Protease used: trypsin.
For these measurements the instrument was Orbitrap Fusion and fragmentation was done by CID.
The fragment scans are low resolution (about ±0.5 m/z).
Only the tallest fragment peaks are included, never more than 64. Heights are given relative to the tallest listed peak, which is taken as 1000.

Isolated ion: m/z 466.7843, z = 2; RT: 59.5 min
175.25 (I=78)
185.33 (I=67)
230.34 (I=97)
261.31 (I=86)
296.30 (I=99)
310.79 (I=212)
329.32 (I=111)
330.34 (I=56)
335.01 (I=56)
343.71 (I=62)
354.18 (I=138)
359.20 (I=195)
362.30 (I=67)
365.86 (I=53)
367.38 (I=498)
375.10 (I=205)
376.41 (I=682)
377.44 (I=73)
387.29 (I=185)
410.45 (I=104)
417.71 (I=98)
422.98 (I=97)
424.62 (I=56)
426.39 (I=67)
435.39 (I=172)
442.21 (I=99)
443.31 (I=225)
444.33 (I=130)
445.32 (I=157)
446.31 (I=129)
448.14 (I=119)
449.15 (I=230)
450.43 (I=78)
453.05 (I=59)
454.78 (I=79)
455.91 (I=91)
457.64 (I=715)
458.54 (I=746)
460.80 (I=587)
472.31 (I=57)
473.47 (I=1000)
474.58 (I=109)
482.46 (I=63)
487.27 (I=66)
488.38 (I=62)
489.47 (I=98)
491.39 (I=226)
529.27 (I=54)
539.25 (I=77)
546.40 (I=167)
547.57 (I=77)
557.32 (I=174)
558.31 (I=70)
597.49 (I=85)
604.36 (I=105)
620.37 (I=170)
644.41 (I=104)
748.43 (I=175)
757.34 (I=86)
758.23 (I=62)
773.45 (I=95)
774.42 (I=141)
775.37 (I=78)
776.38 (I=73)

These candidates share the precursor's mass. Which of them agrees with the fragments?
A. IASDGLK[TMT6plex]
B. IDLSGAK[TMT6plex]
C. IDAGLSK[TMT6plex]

IASDGLK[TMT6plex] (A). The matched b and y ions number 10 for A, 4 for B and 3 for C.

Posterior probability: 0.90
Labelled peaks: 185.33 is b2, 376.41 is y1, 377.44 is y1 iso1, 387.29 is b4, 410.45 is y6 2+, 426.39 is b5-H2O, 457.64 is p-H2O 2+, 472.31 is y2-NH3, 489.47 is y2, 539.25 is b6-H2O, 546.40 is y3, 547.57 is y3 iso1, 557.32 is b6, 558.31 is b6 iso1, 644.41 is y4-NH3, 748.43 is y5